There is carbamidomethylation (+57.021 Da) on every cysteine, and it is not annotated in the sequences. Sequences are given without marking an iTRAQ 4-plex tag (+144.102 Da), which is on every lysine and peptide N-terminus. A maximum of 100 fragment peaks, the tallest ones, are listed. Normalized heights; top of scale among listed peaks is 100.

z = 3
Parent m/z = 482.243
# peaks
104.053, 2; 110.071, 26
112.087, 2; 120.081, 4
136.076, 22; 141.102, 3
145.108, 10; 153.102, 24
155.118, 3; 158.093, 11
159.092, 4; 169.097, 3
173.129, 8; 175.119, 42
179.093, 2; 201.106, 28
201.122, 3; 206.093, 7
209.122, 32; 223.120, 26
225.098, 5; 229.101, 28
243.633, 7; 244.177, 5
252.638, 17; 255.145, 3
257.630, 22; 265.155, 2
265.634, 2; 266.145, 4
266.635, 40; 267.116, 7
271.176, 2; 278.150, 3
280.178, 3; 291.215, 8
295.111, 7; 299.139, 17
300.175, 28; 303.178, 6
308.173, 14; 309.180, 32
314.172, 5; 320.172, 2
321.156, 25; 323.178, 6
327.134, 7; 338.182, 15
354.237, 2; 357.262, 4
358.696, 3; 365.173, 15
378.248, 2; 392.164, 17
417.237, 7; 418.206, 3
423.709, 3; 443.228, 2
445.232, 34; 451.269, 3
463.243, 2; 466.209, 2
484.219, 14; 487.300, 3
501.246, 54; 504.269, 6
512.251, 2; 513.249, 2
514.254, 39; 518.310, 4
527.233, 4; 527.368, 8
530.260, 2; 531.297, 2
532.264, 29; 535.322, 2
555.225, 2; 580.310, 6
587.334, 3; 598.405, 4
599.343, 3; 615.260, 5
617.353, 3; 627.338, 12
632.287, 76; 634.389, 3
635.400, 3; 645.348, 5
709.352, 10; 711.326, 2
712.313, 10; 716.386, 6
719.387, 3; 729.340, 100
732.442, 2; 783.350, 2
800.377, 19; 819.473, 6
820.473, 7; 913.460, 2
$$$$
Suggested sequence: YHSLAPMYYR, probability 0.99
Monoisotopic mass: 1443.7091 Da | Bonds covered: 9 of 9 | Precursor neutral mass: 1443.707 Da | Stretches of unproven order: none
Identified fragments: y1 = 175.119 | y2 = 338.182 | y3 = 501.246 | y4 = 632.287 | y5 = 729.340 | y5^2 = 365.173 | y6 = 800.377 | y7 = 913.460 | b1 = 308.173 | b2 = 445.232 | b2^2 = 223.120 | b3 = 532.264 | b3^2 = 266.635 | b4 = 645.348 | b4^2 = 323.178 | b5 = 716.386 | b5^2 = 358.696 | y1-NH3 = 158.093 | y2-H2O = 320.172 | y2-NH3 = 321.156 | y3-NH3 = 484.219 | y4-NH3 = 615.260 | y5-NH3 = 712.313 | y6-NH3 = 783.350 | b3-H2O = 514.254 | b3-H2O^2 = 257.630 | b4-H2O = 627.338 | b4-H2O^2 = 314.172 | a1 = 280.178 | a2 = 417.237 | a3 = 504.269 | a4 = 617.353 | AP-CO internal = 141.102 | AP internal = 169.097 | SL-CO internal = 173.129 | PM-CO internal = 201.106 | SL internal = 201.122 | HS internal = 225.098 | PM internal = 229.101 | MY-CO internal = 267.116 | MY internal = 295.111 | YY-CO internal = 299.139 | YY internal = 327.134 | PMY internal = 392.164 | PMYY internal = 555.225 | imm M = 104.053 | imm H = 110.071 | imm R-NH3 = 112.087 | imm Y = 136.076 | cleaved tag = 145.108

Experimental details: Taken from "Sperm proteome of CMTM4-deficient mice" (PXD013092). The sample was prepared from Mus musculus. The sample: material: sperm; itraq mix: Cmtm4 knockout and wild type. The proteins had been digested by trypsin. Measured on Q Exactive.